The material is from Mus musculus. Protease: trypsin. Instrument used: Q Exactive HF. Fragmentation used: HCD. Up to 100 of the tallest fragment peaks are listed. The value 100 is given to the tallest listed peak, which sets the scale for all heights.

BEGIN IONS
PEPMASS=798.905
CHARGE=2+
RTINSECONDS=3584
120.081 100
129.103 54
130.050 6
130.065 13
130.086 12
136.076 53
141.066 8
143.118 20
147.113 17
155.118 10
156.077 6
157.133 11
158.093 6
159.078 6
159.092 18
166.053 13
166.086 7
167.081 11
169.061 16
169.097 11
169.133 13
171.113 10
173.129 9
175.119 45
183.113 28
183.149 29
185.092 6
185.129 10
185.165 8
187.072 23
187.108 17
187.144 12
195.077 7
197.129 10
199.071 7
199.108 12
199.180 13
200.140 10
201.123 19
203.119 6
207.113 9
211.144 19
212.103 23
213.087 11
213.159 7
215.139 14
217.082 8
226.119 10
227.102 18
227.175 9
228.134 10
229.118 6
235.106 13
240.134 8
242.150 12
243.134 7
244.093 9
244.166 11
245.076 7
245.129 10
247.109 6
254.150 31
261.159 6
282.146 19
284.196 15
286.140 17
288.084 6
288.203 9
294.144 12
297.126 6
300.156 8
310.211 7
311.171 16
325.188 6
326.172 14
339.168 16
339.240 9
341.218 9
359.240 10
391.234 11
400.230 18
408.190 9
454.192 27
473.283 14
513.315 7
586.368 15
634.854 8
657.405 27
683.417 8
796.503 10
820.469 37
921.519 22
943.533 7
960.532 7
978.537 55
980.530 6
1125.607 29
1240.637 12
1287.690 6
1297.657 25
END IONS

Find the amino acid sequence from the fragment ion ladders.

The precursor m/z of 798.905 at charge 2+ translates to a neutral mass of 1595.795 Da.

Beginning at water plus a proton (19.018), read the y ions from the C-terminus:
y1 175.119: +156.101 = R
y2 288.203: +113.084 = L/I
y3 359.240: +71.037 = A
y4 473.283: +114.043 = N
y5 586.368: +113.085 = L/I
y6 657.405: +71.037 = A
y7 820.469: +163.064 = Y
y8 921.519: +101.050 = T
y9 978.537: +57.018 = G
y10 1125.607: +147.070 = F
y11 1240.637: +115.030 = D
y12 1297.657: +57.020 = G
What remains between the final y ion and the whole peptide (MH+)? 299.15 = a gap that may be L/I + W (this step gives no order)

Starting from a proton (1.007), the b series reads from the N-terminus:
b ion 187.072: +186.065 = a gap that may be W, or A + D, or E + G (this step gives no order)
b ion 300.156: +113.084 = L/I

Putting the steps together: {186.065}LGDFGTYALNALR. This is not a full sequence. L is written for L/I.

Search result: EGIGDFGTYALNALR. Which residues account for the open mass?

186.065 = EG (calculated 186.064)
Peptide mass: 1595.794 Da (calculated).

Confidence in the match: 99%
Matched peaks:
  175.12 y1
  288.20 y2
  359.24 y3
  473.28 y4
  586.37 y5
  657.41 y6
  820.47 y7
  921.52 y8
  978.54 y9
  1125.61 y10
  1240.64 y11
  1297.66 y12
  187.07 b2
  300.16 b3
  158.09 y1-NH3
  960.53 y9-H2O
  169.06 b2-H2O
  282.15 b3-H2O
  339.17 b4-H2O
  454.19 b5-H2O
  159.08 a2
  228.13 internal GIG
  286.14 internal IGD
  120.08 imm. F
  136.08 imm. Y